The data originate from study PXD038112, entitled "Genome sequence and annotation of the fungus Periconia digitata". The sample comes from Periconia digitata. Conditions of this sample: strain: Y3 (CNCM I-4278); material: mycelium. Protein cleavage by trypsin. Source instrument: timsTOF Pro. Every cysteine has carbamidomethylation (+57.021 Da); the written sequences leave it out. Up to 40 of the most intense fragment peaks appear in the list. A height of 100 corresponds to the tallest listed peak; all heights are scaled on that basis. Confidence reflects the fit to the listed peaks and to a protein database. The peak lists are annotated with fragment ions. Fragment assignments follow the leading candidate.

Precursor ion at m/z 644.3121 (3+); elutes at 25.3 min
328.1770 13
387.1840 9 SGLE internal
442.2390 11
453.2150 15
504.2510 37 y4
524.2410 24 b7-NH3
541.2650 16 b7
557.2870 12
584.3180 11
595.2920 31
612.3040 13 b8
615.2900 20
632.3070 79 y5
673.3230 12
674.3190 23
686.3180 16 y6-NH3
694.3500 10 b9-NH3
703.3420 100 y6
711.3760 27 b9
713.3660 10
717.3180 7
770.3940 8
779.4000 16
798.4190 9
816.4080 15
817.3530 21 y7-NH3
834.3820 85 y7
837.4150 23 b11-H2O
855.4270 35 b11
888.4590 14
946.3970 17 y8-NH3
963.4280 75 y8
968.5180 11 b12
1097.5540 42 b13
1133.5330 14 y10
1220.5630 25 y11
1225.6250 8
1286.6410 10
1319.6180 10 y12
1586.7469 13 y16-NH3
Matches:
1) AANAGGVAVSGLEMAQNSQR (99%)
Elemental formula: C77H131N27O29S
Calculated monoisotopic mass: 1929.9327 Da
Matched intensity: 74%
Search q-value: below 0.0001
Protein's organism: Periconia digitata
Precursor neutral mass: 1929.914 Da
Residues whose order the peaks leave open: A1-V7, N17-R20